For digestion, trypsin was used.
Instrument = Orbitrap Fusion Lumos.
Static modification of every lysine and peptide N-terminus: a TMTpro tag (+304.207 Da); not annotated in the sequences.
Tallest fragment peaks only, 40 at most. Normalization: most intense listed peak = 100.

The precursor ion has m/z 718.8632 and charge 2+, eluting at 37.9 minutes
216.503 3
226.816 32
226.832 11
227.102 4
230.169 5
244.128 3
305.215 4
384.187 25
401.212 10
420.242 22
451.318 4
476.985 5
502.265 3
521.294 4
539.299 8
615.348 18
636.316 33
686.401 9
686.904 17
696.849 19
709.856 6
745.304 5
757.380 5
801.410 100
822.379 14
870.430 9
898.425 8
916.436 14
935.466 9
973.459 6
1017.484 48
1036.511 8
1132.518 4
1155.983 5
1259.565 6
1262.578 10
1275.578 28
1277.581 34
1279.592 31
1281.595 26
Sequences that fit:
#1 DTN[+0.9840]GELTPER: high
Modifications: deamidation on N3; Formula: C53[13C]7H98N14[15N]2O24; Precursor error: +0.2 ppm; Explained intensity: 54%; Bond coverage: 6 of 9; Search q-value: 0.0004; Precursor neutral mass: 1435.712 Da; Order taken from the database: G4-E5, P8-R10
Labelled peaks: 227.102: int(PE) | 305.215: whole tag | 384.187: y3-NH3 | 401.212: y3 | 420.242: b1 | 502.265: y4 | 521.294: b2 | 615.348: y5 | 636.316: b3 | 709.856: precursor-H2O²⁺ | 801.410: y7 | 822.379: b5 | 898.425: y8-H2O | 916.436: y8 | 935.466: b6 | 1017.484: y9 | 1036.511: b7